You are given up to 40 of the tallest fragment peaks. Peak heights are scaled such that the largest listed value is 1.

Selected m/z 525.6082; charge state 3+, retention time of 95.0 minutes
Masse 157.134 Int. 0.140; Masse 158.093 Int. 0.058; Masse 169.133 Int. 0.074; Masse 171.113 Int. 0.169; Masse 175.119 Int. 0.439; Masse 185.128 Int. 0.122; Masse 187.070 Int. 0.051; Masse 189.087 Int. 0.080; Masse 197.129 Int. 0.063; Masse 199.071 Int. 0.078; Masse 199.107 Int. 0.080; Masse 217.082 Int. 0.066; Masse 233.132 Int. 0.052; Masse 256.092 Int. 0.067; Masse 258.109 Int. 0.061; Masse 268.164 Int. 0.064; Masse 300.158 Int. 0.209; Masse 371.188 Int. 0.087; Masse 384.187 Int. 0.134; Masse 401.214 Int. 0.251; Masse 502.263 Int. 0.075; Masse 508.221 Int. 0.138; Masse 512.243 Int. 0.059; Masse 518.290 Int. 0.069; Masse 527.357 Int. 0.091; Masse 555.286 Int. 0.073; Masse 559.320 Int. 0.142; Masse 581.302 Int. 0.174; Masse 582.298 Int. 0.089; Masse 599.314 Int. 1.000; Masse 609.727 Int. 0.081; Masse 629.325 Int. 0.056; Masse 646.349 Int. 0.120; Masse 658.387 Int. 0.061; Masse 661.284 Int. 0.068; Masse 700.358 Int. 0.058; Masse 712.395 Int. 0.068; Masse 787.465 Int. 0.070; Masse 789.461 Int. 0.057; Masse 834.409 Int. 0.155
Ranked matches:
  LADALDTYIPTPER [99%]
Modifications: none
Chemical formula: C70H111N17O24
Mass error: +2.5 ppm
Explained intensity: 70%
Backbone bonds with an ion: 9 of 13
Termini: one end was not made by the enzyme
Order not fixed by the main ion series: L1-A2, L5-D6, I9-P10, P12-E13
Matched peaks: 175.119 = y1; 401.214 = y3; 502.263 = y4; 712.395 = y6; 185.128 = b2; 300.158 = b3; 371.188 = b4; 599.314 = b6; 700.358 = b7; 158.093 = y1-NH3; 384.187 = y3-NH3; 582.298 = y5-NH3; 629.325 = y11-H2O^2+; 581.302 = b6-H2O; 157.134 = a2; 171.113 = int PT-CO; 187.070 = int AD; 189.087 = int DT-CO; 199.071 = int DT-H2O; 199.107 = int PT; 217.082 = int DT; 258.109 = int ADA

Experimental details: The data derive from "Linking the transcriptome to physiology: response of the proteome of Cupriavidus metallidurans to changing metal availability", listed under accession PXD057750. The biological source of the sample is Cupriavidus metallidurans CH34. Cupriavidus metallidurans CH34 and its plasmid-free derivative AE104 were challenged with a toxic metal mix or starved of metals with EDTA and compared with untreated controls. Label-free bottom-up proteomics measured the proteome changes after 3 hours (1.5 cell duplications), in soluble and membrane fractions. Ultrasonication, ultracentrifugation into soluble and membrane fractions, SP3 digestion with trypsin/Lys-C, C18 cleanup; 180 min nanoLC gradient, Orbitrap Exploris 480 with FAIMS, label-free. Conditions of this sample: medium: Tris-buffered mineral salt medium with sodium gluconate. The peptides result from digestion with trypsin. Fragmentation: HCD; instrument: Orbitrap Exploris 480.